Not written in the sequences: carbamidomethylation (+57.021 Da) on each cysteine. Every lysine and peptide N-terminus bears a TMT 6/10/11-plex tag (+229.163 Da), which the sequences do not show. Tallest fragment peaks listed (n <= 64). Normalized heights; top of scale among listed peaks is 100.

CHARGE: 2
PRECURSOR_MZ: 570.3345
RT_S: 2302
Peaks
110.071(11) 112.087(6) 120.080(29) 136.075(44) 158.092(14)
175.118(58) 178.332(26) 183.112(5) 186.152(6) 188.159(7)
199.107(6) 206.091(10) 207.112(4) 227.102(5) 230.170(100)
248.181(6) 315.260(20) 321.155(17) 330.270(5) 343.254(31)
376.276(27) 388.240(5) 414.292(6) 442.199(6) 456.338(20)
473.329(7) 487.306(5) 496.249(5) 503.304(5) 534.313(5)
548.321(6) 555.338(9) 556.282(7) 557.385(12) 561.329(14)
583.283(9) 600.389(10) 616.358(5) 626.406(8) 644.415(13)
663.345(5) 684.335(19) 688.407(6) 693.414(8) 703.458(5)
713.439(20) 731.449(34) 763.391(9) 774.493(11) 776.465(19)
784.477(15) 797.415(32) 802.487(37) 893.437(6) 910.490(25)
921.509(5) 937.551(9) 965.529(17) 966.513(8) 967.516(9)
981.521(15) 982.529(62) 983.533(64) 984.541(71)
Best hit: LLTSSAYR
Estimated confidence: very high
PTMs: only the fixed ones
Formula: C48[13C]4H87N12[15N]O15
Calculated monoisotopic mass: 1138.6549 Da
Precursor error: -0.4 ppm
Share of listed intensity explained: 49%
Backbone bonds with an ion: 7 of 7
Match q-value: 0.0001
Protein: ARF GTPase-activating protein GIT2 (GIT2, Q14161)
Position in protein: 702-709
Taxon: Homo sapiens
Identified fragments: immonium R-NH3 at 112.087; immonium Y at 136.075; y1-NH3 at 158.092; y1 at 175.118; cleaved tag at 230.170; a1 at 315.260; y2-NH3 at 321.155; b1 at 343.254; b2 at 456.338; y4 at 496.249; b3 at 557.385; p-H2O++ at 561.329; y5 at 583.283; b4-H2O at 626.406; b4 at 644.415; y6 at 684.335; a5 at 703.458; b5-H2O at 713.439; b5 at 731.449; a6 at 774.493; b6-H2O at 784.477; y7 at 797.415; b6 at 802.487

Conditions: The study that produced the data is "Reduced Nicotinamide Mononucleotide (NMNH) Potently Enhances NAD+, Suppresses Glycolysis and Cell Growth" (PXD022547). Sample source (organism): Homo sapiens. Sample conditions: material: cultured cells. The peptides result from digestion with trypsin. Acquired on Orbitrap Fusion Lumos with HCD.